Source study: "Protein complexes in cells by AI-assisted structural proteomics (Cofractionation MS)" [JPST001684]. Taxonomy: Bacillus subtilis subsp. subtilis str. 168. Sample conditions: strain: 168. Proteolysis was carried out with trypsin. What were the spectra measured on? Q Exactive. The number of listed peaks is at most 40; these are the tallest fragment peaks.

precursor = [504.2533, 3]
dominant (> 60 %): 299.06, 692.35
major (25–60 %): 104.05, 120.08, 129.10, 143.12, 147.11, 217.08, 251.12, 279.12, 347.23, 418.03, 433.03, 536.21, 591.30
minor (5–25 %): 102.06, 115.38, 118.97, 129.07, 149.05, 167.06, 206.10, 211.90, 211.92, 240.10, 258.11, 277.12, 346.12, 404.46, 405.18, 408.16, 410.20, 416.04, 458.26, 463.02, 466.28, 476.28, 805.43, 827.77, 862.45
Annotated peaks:
147.11  y1+
347.23  y3+
476.28  y4+
591.30  y5+
692.35  y6+
805.43  y7+
862.45  y8+
279.12  b2+
408.16  b3+
536.21  b4+
129.10  y1-H2O+
458.26  y4-H2O+
251.12  a2+
217.08  internal TD
240.10  internal EQ-H2O
258.11  internal EQ
277.12  internal FE
346.12  internal TDE
405.18  internal FEQ
102.06  Imm-E
104.05  Imm-M
120.08  Imm-F
Putative peptide: MFEQLGITDESLK
Certainty: 99%
Calculated monoisotopic mass: 1509.7385 Da
Precursor mass error: -0.3 ppm
Share of listed intensity explained: 65%
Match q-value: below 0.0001
Protein: Methionine--tRNA ligase (metG, P37465)
Species: Bacillus subtilis